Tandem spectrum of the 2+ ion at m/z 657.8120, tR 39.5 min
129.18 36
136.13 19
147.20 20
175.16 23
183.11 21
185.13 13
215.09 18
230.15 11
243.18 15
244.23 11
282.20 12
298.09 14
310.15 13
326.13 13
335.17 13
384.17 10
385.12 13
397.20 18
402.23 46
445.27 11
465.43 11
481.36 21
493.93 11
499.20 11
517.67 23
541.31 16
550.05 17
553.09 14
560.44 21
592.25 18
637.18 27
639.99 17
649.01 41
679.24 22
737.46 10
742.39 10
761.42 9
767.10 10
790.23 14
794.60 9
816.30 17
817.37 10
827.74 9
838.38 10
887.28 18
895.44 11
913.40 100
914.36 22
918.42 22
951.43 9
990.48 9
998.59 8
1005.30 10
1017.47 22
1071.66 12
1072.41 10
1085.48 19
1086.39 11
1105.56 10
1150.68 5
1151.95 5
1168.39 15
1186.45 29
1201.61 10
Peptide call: KTGDPGFMGNYK
How sure: 0.99
PTMs: none
Elemental formula: C58H87N15O18S
Precursor error: +1.5 ppm
Cleavages seen: 6 of 11
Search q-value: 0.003
Protein: Beta-crystallin B1 (crybb1, Q6DGZ8)
Residues: 31-42
Organism: Danio rerio
Residues whose order the peaks leave open: G3-D4, G6-N10
Fragment matches:
147.20	y1
310.15	y2
816.30	y7
913.40	y8
1085.48	y10
1186.45	y11
230.15	b2
402.23	b4
499.20	b5
1005.30	b10
1168.39	b11
129.18	y1-H2O
384.17	b4-H2O
385.12	b4-NH3
1150.68	b11-H2O
481.36	y4 or b5-H2O
649.01	parent-H2O^2+
136.13	imm Y
914.36	y8 13C
1086.39	y10 13C

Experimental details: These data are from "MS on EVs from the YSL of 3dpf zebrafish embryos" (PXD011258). Taxonomy: Danio rerio. Sample conditions: material: extracellular vesicles. The proteins underwent trypsin digestion. Setup: LTQ Orbitrap, HCD. Low-resolution MS/MS; allow 0.5 m/z on fragment masses.